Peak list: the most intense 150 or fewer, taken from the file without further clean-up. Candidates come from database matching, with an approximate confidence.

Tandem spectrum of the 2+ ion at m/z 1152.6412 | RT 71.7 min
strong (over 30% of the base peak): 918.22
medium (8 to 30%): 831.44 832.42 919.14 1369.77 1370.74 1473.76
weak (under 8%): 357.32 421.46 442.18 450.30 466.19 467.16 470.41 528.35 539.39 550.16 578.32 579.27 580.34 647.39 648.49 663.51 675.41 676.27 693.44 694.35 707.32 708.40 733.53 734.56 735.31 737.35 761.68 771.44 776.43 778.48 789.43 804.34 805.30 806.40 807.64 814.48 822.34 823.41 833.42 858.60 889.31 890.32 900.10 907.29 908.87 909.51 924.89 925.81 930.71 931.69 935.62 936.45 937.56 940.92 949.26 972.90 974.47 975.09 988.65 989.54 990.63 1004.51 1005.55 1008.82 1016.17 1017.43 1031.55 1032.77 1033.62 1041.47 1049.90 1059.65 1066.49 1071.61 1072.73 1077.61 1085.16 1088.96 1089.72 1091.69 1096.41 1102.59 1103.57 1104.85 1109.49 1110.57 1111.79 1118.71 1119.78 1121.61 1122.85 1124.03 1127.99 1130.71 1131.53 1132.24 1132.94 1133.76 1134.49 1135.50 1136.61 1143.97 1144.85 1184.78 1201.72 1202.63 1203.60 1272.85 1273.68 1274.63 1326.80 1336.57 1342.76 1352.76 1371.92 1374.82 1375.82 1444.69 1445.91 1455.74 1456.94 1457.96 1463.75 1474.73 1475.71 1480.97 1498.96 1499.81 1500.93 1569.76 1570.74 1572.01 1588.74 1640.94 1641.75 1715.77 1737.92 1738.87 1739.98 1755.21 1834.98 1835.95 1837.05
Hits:
1. IQDLPPAAEPAVATVPALEFVR | almost certain, 99%
PTMs: none; Formula: C106H170N26O31; Intensity explained: 67%; Bond coverage: 9 of 21; Source protein: Heavy metal-binding domain-containing protein (BAE27_15635, A0A1E7YIT9); Neutral mass: 2303.268 Da; Residues the ladder does not order: I1-D3, P5-A8, P10-A11, P16-R22
Assigned peaks: 918.22 y18++, 831.44 y7+, 1369.77 y13+, 1370.74 y13+ 13C, 832.42 y7+ 13C, 1473.76 b15+, 1102.59 y10+, 1498.96 y14+, 935.62 b9+, 1474.73 b15+ 13C, 1103.57 b11+, 1499.81 y14+ 13C, 1834.98 y18+, 1835.95 y18+ 13C, 1202.63 b12+, 1031.55 y9+, 936.45 b9+ 13C, 1455.74 b15-H2O+, 806.40 b8+, 930.71 y8+, 1203.60 b12+ 13C, 974.47 y19++, 931.69 y8+ 13C

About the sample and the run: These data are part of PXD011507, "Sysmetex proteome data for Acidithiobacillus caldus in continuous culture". Taxonomy: Acidithiobacillus caldus. Recorded for this sample: strain: DSM 8584; genome: GCF_000175575.2; setting: axenic continuous culture, 38 °C; medium: Mackintosh basal salt medium with 5 mM potassium tetrathionate, pH 2.0. Proteolysis: trypsin. Tandem mass spectra were obtained on LTQ Orbitrap Elite by means of CID fragmentation. Expect fragment mass errors of up to 0.5 m/z.